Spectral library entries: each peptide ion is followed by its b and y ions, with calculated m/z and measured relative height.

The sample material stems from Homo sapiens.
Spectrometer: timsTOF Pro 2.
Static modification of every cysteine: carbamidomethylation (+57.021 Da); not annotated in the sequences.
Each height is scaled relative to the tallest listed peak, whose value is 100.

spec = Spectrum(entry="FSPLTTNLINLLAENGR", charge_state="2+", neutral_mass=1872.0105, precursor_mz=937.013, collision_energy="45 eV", mzs=np.array([332.160, 346.183, 445.245, 475.226, 546.263, 546.292, 647.340, 659.347, 761.383, 772.431, 874.467, 886.474, 987.551, 999.558, 1101.594, 1112.642, 1226.685, 1327.733, 1327.762, 1428.781, 1527.842, 1638.917]), intensities=np.array([47, 85, 56, 38, 43, 12, 48, 79, 35, 100, 37, 93, 44, 12, 51, 38, 71, 71, 11, 79, 57, 37]), label=["b3+", "y3+", "b4+", "y4+", "y5+", "b5+", "b6+", "y6+", "b7+", "y7+", "b8+", "y8+", "b9+", "y9+", "b10+", "y10+", "y11+", "y12+", "b12+", "y13+", "b14+", "y15+"])

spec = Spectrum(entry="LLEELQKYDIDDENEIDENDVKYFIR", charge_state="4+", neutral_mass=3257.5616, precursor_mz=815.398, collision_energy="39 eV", mzs=np.array([470.766, 485.261, 623.340, 726.403, 738.367, 825.498, 949.942, 1007.455, 1063.997]), intensities=np.array([100, 50, 63, 45, 83, 29, 54, 15, 36]), label=["y7++", "b4+", "b10++", "b6+", "b12++", "y6+", "y15++", "y16++", "y17++"])

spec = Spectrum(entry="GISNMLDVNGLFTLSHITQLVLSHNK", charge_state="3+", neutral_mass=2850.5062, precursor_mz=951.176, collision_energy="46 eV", mzs=np.array([372.188, 398.215, 485.247, 503.228, 598.331, 616.312, 645.370, 688.886, 697.399, 731.339, 745.428, 795.952, 810.483, 830.408, 869.486, 938.542, 954.539, 1001.472, 1011.560, 1039.589, 1061.094, 1118.608, 1152.674, 1175.150, 1240.670, 1297.692, 1341.208, 1376.765, 1489.849]), intensities=np.array([25, 42, 35, 97, 70, 30, 45, 36, 47, 27, 56, 35, 44, 6, 48, 24, 34, 25, 92, 49, 74, 63, 25, 100, 33, 41, 6, 13, 25]), label=["b4+", "y3+", "y4+", "b5+", "y5+", "b6+", "y11++", "y12++", "y6+", "b7+", "y13++", "y14++", "y7+", "b8+", "y15++", "y8+", "y17++", "b10+", "y18++", "y9+", "y19++", "y20++", "y10+", "y21++", "y22++", "y23++", "y24++", "y12+", "y13+"])

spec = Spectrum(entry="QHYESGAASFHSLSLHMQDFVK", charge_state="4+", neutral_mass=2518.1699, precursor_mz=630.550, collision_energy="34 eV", mzs=np.array([266.125, 387.164, 393.250, 429.188, 452.721, 508.277, 552.779, 558.231, 609.321, 636.335, 652.837, 702.284, 721.366, 767.376, 773.321, 794.901, 808.379, 838.417, 844.358, 873.935, 904.435, 909.454, 931.390, 937.965, 981.481, 1017.519, 1078.459, 1104.551, 1217.635, 1304.667]), intensities=np.array([25, 11, 31, 15, 64, 15, 27, 23, 23, 47, 29, 21, 100, 21, 55, 18, 18, 35, 14, 20, 13, 17, 18, 29, 28, 17, 17, 32, 13, 13]), label=["b2+", "b7++", "y3+", "b3+", "y7++", "y4+", "y9++", "b4+", "y10++", "y5+", "y11++", "b6+", "y12++", "y6+", "b7+", "y13++", "b15++", "y14++", "b8+", "y15++", "y7+", "y16++", "b9+", "y17++", "y18++", "y8+", "b10+", "y9+", "y10+", "y11+"])

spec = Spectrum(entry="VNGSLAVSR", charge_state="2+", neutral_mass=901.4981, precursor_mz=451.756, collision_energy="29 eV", mzs=np.array([262.151, 271.140, 361.219, 432.257, 545.341, 632.373, 689.394, 728.394, 803.437]), intensities=np.array([27, 50, 38, 19, 45, 30, 100, 45, 81]), label=["y2+", "b3+", "y3+", "y4+", "y5+", "y6+", "y7+", "b8+", "y8+"])

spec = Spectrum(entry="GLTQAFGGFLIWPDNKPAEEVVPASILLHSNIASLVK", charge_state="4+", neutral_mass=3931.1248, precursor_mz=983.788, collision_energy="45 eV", mzs=np.array([471.256, 484.780, 597.864, 618.325, 675.346, 732.367, 733.440, 781.967, 831.493, 831.501, 879.436, 957.499, 968.552, 992.520, 1081.636, 1094.123, 1105.604, 1185.610, 1215.192, 1291.683, 1414.271, 1562.927, 1661.995]), intensities=np.array([61, 82, 74, 42, 77, 100, 71, 75, 65, 56, 72, 52, 43, 62, 40, 76, 55, 72, 94, 18, 66, 35, 7]), label=["b5+", "y9++", "y11++", "b6+", "b7+", "b8+", "y14++", "y15++", "y8+", "y16++", "b9+", "b18++", "y9+", "b10+", "y10+", "y21++", "b11+", "b22++", "y23++", "b12+", "y26++", "y15+", "y16+"])

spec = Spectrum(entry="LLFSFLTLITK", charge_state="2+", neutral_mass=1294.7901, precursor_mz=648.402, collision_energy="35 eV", mzs=np.array([227.175, 361.245, 374.244, 474.329, 575.376, 608.344, 688.460, 721.428, 822.476, 835.529, 922.561, 1069.629, 1182.713]), intensities=np.array([63, 43, 34, 44, 62, 26, 48, 52, 23, 31, 63, 100, 46]), label=["b2+", "y3+", "b3+", "y4+", "y5+", "b5+", "y6+", "b6+", "b7+", "y7+", "y8+", "y9+", "y10+"])

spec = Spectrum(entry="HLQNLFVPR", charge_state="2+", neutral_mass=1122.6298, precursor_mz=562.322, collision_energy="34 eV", mzs=np.array([251.150, 371.240, 379.209, 493.252, 518.309, 606.336, 631.393, 745.436, 852.473, 873.494, 986.578]), intensities=np.array([42, 28, 35, 61, 38, 69, 24, 60, 29, 100, 44]), label=["b2+", "y3+", "b3+", "b4+", "y4+", "b5+", "y5+", "y6+", "b7+", "y7+", "y8+"])

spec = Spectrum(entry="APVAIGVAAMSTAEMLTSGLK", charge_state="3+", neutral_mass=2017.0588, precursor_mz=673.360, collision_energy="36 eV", mzs=np.array([268.166, 317.218, 339.203, 404.250, 452.287, 505.298, 509.308, 608.377, 618.382, 679.414, 749.423, 750.451, 755.386, 878.465, 881.491, 949.502, 968.523, 1050.550, 1137.582, 1268.622, 1269.651]), intensities=np.array([76, 36, 100, 91, 79, 76, 26, 34, 30, 48, 33, 85, 92, 52, 45, 29, 60, 69, 33, 19, 45]), label=["b3+", "y3+", "b4+", "y4+", "b5+", "y5+", "b6+", "b7+", "y6+", "b8+", "y7+", "b9+", "y15++", "y8+", "b10+", "y9+", "b11+", "y10+", "y11+", "y12+", "b14+"])

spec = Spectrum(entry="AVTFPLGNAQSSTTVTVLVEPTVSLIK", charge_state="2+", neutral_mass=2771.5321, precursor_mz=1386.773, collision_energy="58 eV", mzs=np.array([757.482, 871.467, 886.524, 985.593, 1098.677, 1298.793]), intensities=np.array([100, 42, 50, 63, 49, 66]), label=["y7+", "b9+", "y8+", "y9+", "y10+", "y12+"])

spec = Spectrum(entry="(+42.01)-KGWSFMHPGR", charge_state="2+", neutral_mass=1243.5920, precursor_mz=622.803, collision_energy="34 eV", mzs=np.array([228.134, 501.246, 597.293, 744.361, 916.413, 1013.466, 1017.472, 1074.494]), intensities=np.array([69, 55, 41, 33, 41, 36, 100, 38]), label=["b2+", "b4+", "y5+", "y6+", "b7+", "b8+", "y8+", "y9+"])

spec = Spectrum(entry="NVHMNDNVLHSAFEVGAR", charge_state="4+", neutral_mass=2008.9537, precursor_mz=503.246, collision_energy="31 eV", mzs=np.array([246.156, 298.634, 303.178, 351.178, 402.246, 413.169, 482.218, 531.289, 543.788, 587.775, 593.322, 596.261, 631.291, 650.344, 666.809, 678.357, 707.857, 711.288, 740.344, 749.394, 804.865, 825.331, 836.426, 924.399, 973.485, 1037.483, 1086.569]), intensities=np.array([25, 42, 100, 22, 60, 47, 30, 67, 3, 39, 29, 17, 35, 36, 32, 12, 26, 17, 29, 20, 23, 16, 37, 25, 8, 55, 21]), label=["y2+", "b5++", "y3+", "b3+", "y4+", "b7++", "b4+", "y5+", "y10++", "b10++", "y11++", "b5+", "b11++", "y12++", "b12++", "y6+", "y13++", "b6+", "b13++", "y7+", "b14++", "b7+", "y8+", "b8+", "y9+", "b9+", "y10+"])

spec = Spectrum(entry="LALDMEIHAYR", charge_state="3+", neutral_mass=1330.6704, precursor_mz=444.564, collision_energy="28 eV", mzs=np.array([273.643, 298.213, 330.185, 338.182, 394.706, 409.219, 413.239, 460.226, 517.740, 544.280, 546.278, 574.282, 609.800, 659.362, 673.323, 788.405, 919.445, 1034.472, 1147.556]), intensities=np.array([4, 1, 7, 9, 5, 52, 3, 5, 19, 3, 100, 22, 8, 58, 3, 51, 36, 43, 4]), label=["y4++", "b3+", "y5++", "y2+", "y6++", "y3+", "b4+", "y7++", "y8++", "b5+", "y4+", "y9++", "y10++", "y5+", "b6+", "y6+", "y7+", "y8+", "y9+"])